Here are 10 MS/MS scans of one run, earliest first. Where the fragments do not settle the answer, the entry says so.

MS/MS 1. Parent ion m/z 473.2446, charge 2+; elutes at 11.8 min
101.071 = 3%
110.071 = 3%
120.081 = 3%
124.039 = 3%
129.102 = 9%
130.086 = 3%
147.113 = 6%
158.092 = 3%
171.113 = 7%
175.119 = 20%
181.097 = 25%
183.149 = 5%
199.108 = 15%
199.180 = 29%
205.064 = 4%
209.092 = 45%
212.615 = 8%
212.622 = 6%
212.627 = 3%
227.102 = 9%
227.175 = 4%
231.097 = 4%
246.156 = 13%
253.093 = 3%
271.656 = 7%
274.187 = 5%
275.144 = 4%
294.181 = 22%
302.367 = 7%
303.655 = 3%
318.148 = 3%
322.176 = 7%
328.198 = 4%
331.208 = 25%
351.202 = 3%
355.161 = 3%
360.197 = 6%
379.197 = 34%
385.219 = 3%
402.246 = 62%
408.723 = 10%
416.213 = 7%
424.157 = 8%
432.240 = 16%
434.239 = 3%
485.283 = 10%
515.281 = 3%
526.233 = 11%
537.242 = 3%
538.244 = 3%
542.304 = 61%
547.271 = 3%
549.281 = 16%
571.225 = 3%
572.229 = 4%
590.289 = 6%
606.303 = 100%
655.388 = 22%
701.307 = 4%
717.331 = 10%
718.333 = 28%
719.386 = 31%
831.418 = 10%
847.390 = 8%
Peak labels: 175.119 = y1, 274.187 = y2, 331.208 = y3, 402.246 = y4, 549.281 = y5, 275.144 = y5++, 606.303 = y6, 303.655 = y6++, 719.386 = y7, 360.197 = y7++, 408.723 = y8++, 227.102 = b2, 158.092 = y1-NH3, 385.219 = y4-NH3, 485.283 = y5-CH4SO, 542.304 = y6-CH4SO, 271.656 = y6-CH4SO++, 655.388 = y7-CH4SO, 328.198 = y7-CH4SO++, 209.092 = b2-H2O, 322.176 = b3-H2O, 379.197 = b4-H2O, 526.233 = b5-H2O, 199.108 = a2, 171.113 = int. IG, 205.064 = int. GM[Oxidation], 318.148 = int. IGM[Oxidation]
Interpretation: EPIGM[Oxidation]AGVR 0.99
PTMs: oxidation on M5
Theoretical neutral mass: 944.4750 Da
Cleavages seen: 8 of 8
Precursor neutral mass: 944.475 Da

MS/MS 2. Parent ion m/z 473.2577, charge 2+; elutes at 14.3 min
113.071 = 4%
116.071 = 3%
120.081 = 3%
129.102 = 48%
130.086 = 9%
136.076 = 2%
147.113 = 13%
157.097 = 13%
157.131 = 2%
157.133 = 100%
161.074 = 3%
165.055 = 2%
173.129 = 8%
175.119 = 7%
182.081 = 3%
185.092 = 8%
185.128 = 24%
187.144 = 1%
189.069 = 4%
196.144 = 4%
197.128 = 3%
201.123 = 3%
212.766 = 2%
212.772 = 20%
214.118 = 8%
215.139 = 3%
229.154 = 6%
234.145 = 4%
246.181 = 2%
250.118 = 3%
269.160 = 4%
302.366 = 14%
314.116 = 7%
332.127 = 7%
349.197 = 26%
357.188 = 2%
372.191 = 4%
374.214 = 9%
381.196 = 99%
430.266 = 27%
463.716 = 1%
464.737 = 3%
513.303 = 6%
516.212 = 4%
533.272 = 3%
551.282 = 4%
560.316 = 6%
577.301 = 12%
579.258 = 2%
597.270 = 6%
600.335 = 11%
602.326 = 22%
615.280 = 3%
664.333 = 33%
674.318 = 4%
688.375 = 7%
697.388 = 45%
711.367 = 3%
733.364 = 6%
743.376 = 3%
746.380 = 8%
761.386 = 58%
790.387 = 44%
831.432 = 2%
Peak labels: 147.113 = y1, 246.181 = y2, 430.266 = y4, 577.301 = y5, 664.333 = y6, 761.386 = y7, 381.196 = y7++, 185.128 = b2, 129.102 = y1-H2O, 130.086 = y1-NH3, 229.154 = y2-NH3, 513.303 = y5-CH4SO, 600.335 = y6-CH4SO, 697.388 = y7-CH4SO, 743.376 = y7-H2O, 349.197 = y7-CH4SO++, 372.191 = y7-H2O++, 157.133 = a2, 185.092 = int. PS, 314.116 = int. PSM[Oxidation]-H2O, 332.127 = int. PSM[Oxidation], 516.212 = int. PSM[Oxidation]PS, 615.280 = int. PSM[Oxidation]PSV
Interpretation: ALPSM[Oxidation]PSVK 0.95
PTMs: oxidation on M5
Theoretical neutral mass: 944.5001 Da
Cleavages seen: 6 of 8
Precursor neutral mass: 944.501 Da
Apparently also in the isolation window: GVGMEVAQR, charge 2, m/z 473.74; its peaks: 157.097 = b2, 175.119 = y1, 214.118 = b3, 374.214 = y3, 602.326 = y5, 733.364 = y6, 790.387 = y7

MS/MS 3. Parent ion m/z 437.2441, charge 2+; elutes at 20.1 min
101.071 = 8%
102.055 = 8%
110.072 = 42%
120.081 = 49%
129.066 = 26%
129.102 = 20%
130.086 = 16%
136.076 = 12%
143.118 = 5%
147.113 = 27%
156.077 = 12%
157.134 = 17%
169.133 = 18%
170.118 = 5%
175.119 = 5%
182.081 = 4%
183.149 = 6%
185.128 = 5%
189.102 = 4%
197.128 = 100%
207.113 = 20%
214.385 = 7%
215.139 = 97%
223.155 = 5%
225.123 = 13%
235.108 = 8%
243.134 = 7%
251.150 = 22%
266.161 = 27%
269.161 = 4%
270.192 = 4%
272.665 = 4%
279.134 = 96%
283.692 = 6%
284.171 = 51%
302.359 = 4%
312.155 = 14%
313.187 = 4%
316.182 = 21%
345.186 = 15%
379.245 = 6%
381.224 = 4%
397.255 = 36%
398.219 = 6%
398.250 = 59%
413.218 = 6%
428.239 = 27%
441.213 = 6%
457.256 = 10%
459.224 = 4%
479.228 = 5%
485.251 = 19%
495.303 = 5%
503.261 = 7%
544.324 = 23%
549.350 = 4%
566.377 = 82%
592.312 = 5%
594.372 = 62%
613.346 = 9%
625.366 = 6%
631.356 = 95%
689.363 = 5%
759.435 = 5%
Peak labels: 147.113 = y1, 284.171 = y2, 397.255 = y3, 544.324 = y4, 272.665 = y4++, 631.356 = y5, 316.182 = y5++, 243.134 = b2, 129.102 = y1-H2O, 130.086 = y1-NH3, 266.161 = y2-H2O, 379.245 = y3-H2O, 613.346 = y5-H2O, 225.123 = b2-H2O, 312.155 = b3-H2O, 459.224 = b4-H2O, 102.055 = a1, 215.139 = a2, 428.239 = precursor-H2O++, 207.113 = int. SF-CO, 223.155 = int. LH-CO, 235.108 = int. SF, 251.150 = int. LH, 398.219 = int. FLH, 485.251 = int. SFLH, 110.072 = imm H, 120.081 = imm F
Interpretation: EISFLHK 0.95
PTMs: none
Theoretical neutral mass: 872.4756 Da
Cleavages seen: 5 of 6
Precursor neutral mass: 872.474 Da

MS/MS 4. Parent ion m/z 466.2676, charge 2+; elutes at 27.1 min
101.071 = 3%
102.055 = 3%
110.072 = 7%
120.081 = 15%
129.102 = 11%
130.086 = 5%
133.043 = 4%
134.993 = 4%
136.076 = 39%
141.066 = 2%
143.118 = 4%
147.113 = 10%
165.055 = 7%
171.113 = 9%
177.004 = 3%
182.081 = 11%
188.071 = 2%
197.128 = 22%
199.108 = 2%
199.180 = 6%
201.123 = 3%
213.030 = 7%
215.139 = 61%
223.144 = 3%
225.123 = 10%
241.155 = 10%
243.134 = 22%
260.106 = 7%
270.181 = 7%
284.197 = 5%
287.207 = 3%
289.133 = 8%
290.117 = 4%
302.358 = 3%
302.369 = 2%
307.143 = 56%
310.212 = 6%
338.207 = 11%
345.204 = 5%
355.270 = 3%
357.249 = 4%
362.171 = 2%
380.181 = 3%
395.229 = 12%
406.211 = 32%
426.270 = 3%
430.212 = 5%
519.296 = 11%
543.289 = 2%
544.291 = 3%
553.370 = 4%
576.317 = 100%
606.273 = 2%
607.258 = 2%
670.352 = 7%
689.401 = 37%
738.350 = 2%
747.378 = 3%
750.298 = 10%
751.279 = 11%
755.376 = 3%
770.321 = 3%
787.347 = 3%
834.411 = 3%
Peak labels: 147.113 = y1, 307.143 = y2, 406.211 = y3, 519.296 = y4, 576.317 = y5, 689.401 = y6, 345.204 = y6++, 243.134 = b2, 129.102 = y1-H2O, 130.086 = y1-NH3, 289.133 = y2-H2O, 290.117 = y2-NH3, 225.123 = b2-H2O, 338.207 = b3-H2O, 395.229 = b4-H2O, 102.055 = a1, 215.139 = a2, 143.118 = int. IG-CO, 171.113 = int. IG, 260.106 = int. VC[Carbamidomethyl], 270.181 = int. GLV, 284.197 = int. LIG, 430.212 = int. GLVC[Carbamidomethyl], 133.043 = imm C(cam)
Interpretation: ELIGLVC[Carbamidomethyl]K 0.98
PTMs: carbamidomethylation on C7
Theoretical neutral mass: 930.5208 Da
Cleavages seen: 6 of 7
Precursor neutral mass: 930.521 Da

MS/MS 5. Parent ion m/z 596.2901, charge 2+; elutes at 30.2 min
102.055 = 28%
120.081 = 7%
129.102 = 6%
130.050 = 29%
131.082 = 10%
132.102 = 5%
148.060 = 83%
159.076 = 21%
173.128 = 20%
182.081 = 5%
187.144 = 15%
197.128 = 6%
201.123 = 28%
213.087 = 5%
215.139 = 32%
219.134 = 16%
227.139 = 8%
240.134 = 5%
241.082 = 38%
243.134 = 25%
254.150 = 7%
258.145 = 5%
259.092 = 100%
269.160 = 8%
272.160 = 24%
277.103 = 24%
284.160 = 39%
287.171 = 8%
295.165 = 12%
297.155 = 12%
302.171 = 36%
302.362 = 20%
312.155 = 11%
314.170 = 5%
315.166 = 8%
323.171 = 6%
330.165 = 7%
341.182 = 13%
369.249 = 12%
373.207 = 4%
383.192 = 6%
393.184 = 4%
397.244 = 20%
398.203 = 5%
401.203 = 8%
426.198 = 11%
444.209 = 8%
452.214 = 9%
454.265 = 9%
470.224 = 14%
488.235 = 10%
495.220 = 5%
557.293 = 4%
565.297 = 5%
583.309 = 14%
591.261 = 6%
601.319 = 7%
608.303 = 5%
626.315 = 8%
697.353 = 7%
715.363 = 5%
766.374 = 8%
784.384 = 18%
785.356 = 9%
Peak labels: 148.060 = y1, 277.103 = y2, 591.261 = y6, 159.076 = b2, 272.160 = b3, 401.203 = b4, 488.235 = b5, 601.319 = b6, 715.363 = b8, 130.050 = y1-H2O, 259.092 = y2-H2O, 254.150 = b3-H2O, 383.192 = b4-H2O, 470.224 = b5-H2O, 583.309 = b6-H2O, 697.353 = b8-H2O, 784.384 = b9-H2O, 131.082 = a2, 373.207 = a4, 173.128 = int. SL-CO, 201.123 = int. SL, 215.139 = int. IE-CO, 240.134 = int. SLG-H2O, 243.134 = int. IE, 258.145 = int. SLG, 312.155 = int. IES-H2O, 314.170 = int. AIE, 315.166 = int. SLGG, 330.165 = int. IES, 102.055 = imm E
Interpretation: SAIESLGGSIEE 0.98
PTMs: none
Theoretical neutral mass: 1190.5667 Da
Cleavages seen: 8 of 11
Precursor neutral mass: 1190.566 Da

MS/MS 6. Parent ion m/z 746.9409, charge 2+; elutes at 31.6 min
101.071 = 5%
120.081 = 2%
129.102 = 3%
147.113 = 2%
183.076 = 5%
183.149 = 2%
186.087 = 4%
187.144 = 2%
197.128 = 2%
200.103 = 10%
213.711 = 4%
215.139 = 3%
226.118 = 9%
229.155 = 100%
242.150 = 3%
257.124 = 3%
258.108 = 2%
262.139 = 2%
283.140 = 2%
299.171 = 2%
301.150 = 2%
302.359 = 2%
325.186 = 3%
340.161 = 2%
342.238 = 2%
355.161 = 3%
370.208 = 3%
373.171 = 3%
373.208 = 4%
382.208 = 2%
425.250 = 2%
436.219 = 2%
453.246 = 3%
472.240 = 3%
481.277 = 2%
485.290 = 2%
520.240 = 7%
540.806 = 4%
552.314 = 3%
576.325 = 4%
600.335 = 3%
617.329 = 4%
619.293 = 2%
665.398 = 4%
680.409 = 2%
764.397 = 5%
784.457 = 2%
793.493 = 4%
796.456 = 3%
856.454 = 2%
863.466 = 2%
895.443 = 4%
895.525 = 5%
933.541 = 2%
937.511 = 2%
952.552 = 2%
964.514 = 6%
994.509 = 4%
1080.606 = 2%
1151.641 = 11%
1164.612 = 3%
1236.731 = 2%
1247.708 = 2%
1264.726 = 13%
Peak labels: no assignments
Interpretation: no peptide assigned
Precursor neutral mass: 1491.867 Da

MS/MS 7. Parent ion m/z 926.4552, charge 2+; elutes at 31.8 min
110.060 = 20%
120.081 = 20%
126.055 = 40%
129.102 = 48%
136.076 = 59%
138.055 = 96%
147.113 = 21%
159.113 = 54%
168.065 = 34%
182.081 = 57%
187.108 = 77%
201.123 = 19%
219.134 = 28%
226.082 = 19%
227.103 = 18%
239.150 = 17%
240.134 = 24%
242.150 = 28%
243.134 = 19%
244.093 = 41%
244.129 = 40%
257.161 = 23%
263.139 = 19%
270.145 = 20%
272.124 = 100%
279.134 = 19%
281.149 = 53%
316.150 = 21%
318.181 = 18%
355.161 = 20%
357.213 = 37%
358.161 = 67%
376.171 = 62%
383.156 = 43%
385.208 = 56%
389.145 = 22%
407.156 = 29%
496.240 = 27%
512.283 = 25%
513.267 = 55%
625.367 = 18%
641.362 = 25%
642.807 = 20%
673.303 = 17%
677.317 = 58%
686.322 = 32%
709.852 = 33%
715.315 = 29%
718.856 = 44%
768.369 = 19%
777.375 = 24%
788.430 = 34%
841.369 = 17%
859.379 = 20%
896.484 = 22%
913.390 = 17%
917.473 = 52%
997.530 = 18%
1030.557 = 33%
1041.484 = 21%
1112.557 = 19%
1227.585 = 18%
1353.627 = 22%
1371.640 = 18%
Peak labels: no assignments
Interpretation: no reliable match
Precursor neutral mass: 1850.896 Da

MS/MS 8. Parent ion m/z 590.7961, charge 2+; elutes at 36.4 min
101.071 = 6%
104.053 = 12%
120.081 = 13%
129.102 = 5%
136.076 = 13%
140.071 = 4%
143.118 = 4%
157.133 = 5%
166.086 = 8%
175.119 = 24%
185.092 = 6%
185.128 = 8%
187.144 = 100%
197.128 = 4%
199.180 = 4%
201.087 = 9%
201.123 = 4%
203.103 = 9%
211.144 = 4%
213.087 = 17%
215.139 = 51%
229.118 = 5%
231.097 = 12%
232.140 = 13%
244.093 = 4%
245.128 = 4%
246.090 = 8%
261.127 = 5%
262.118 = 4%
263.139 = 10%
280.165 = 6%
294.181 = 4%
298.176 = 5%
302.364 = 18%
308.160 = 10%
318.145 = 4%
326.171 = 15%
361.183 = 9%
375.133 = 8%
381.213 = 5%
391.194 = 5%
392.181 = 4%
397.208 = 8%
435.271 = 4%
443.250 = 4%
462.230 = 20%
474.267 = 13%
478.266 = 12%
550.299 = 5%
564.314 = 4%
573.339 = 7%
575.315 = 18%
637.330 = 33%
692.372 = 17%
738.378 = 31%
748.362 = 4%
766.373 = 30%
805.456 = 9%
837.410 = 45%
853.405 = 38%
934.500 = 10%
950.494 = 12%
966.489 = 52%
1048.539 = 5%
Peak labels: 175.119 = y1, 232.140 = y2, 361.183 = y3, 474.267 = y4, 637.330 = y5, 766.373 = y6, 837.410 = y7, 950.494 = y8, 231.097 = b2, 748.362 = y6-H2O, 213.087 = b2-H2O, 326.171 = b3-H2O, 397.208 = b4-H2O, 203.103 = a2, 136.076 = imm Y
Interpretation: ETIAEYLEGR 0.99
PTMs: none
Theoretical neutral mass: 1179.5772 Da
Cleavages seen: 8 of 9
Precursor neutral mass: 1179.578 Da

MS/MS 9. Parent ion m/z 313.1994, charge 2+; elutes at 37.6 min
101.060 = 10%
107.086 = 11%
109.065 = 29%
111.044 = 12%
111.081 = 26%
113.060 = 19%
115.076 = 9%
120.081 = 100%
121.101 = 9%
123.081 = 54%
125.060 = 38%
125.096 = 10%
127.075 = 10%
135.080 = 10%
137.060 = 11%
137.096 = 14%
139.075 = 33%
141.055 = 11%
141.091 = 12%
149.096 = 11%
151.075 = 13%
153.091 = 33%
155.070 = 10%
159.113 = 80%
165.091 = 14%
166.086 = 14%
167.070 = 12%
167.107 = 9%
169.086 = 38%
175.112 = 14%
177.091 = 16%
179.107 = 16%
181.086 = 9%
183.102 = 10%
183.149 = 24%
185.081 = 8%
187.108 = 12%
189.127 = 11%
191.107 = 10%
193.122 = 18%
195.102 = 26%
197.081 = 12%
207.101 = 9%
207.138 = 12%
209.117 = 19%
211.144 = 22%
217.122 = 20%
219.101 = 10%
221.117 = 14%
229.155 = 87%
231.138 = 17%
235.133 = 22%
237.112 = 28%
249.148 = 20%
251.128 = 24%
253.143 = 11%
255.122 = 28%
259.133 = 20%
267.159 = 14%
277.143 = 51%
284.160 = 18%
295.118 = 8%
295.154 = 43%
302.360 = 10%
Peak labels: no assignments
Interpretation: none found
Precursor neutral mass: 624.384 Da

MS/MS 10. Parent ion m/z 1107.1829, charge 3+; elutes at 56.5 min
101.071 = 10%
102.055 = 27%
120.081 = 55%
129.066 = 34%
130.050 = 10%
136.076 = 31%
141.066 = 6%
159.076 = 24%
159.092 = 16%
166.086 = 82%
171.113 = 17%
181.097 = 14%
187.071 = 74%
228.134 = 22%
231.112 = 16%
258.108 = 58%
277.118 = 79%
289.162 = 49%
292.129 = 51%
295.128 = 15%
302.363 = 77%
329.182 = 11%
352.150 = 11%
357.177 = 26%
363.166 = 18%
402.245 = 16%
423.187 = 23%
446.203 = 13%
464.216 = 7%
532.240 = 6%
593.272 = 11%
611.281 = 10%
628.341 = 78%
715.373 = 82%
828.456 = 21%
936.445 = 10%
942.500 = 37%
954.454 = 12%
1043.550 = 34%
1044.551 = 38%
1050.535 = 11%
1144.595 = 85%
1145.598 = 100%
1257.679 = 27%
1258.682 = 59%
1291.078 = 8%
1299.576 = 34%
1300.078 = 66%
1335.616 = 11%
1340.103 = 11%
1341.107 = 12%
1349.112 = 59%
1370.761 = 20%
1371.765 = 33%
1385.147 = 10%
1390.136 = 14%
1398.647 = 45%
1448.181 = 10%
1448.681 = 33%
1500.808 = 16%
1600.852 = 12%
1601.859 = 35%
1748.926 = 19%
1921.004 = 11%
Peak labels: no assignments
Interpretation: no confident match
Precursor neutral mass: 3318.527 Da
Part of the spectrum fits: YQATFTELITTNISPEIGGR, charge 2, m/z 1106.07; its peaks: 289.162 = y3, 292.129 = b2, 363.166 = b3, 402.245 = y4, 464.216 = b4, 611.281 = b5, 628.341 = y6, 715.373 = y7, 828.456 = y8, 942.500 = y9, 954.454 = b8, 1043.550 = y10, 1144.595 = y11, 1257.679 = y12, 1370.761 = y13, 1600.852 = y15

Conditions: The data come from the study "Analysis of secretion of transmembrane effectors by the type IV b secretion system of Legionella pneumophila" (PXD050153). The specimen is from Legionella pneumophila. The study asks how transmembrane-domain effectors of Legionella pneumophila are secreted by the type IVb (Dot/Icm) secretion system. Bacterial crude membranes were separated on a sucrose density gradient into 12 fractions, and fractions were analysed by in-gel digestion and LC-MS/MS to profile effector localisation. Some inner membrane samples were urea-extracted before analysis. Peptides were generated by digestion with trypsin. Mass spectrometer Q Exactive, fragmentation HCD.